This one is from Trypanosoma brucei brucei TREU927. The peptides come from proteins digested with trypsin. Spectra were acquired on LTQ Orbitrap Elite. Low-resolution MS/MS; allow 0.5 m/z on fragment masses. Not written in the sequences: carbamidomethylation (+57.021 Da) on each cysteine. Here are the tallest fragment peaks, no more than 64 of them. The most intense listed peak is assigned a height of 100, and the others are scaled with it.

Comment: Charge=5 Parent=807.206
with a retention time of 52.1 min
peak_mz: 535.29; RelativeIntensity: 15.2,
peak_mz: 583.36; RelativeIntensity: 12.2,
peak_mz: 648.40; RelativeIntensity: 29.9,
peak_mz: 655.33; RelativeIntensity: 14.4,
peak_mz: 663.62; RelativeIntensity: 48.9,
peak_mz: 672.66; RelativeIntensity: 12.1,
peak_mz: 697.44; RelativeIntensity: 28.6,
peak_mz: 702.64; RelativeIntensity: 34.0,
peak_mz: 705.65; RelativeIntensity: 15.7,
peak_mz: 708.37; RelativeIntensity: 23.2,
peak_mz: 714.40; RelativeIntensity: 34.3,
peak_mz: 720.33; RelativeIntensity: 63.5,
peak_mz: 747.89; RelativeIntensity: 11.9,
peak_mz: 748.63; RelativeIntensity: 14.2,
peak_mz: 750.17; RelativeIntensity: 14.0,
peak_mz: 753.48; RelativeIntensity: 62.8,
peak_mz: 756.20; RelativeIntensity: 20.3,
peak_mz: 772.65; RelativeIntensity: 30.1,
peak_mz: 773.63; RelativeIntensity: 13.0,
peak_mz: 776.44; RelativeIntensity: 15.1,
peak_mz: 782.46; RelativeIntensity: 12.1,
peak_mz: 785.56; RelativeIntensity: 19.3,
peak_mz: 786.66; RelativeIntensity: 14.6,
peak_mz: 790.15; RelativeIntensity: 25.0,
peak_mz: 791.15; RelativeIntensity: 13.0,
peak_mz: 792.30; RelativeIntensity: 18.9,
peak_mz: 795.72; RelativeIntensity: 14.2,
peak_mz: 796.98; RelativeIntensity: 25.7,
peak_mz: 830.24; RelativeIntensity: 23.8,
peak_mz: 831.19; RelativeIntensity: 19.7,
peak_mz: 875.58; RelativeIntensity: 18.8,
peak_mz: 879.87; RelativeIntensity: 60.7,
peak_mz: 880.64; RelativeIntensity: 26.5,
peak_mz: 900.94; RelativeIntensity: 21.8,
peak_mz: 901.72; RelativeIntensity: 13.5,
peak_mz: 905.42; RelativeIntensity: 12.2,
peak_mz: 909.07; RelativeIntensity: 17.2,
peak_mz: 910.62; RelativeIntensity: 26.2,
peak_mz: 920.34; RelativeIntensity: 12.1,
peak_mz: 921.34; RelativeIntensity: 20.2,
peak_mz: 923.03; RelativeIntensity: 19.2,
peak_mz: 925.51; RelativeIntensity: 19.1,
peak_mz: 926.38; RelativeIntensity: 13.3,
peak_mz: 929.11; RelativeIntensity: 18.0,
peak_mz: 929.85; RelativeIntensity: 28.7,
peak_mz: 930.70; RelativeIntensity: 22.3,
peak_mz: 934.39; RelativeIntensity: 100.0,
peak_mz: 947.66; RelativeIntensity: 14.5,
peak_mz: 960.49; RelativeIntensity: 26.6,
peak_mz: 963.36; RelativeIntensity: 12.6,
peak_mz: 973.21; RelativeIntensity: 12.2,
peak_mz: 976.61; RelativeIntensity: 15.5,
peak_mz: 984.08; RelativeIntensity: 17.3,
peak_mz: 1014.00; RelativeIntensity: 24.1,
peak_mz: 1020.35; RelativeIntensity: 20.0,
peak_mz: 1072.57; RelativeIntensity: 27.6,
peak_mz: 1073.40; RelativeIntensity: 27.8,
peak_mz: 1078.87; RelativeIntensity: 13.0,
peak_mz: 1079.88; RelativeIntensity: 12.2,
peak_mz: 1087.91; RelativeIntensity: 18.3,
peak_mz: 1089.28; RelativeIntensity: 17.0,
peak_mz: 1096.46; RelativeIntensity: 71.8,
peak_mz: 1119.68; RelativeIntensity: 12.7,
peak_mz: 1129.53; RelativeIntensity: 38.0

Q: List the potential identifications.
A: WLTDHQQYGHVVSHGLETSVVDLSHTETGAVLTVSTK
Probability: 99%

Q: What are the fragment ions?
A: y(5) (535.29), y(6) (648.40), y(15)++ (772.65), y(9) (875.58), y(18)++ (929.11), y(10) (976.61), b(8) (1072.57), b(9) (1129.53)

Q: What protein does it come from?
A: Uncharacterized protein (30M24.380, Q586P5), residues 724 to 760.

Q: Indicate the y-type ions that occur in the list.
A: y5, y6, y9, y10, y15 and y18.

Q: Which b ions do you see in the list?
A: b8 and b9.

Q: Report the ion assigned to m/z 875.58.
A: That's y(9) at m/z 875.58, in other words the last 9 residues (GAVLTVSTK), charge 1+.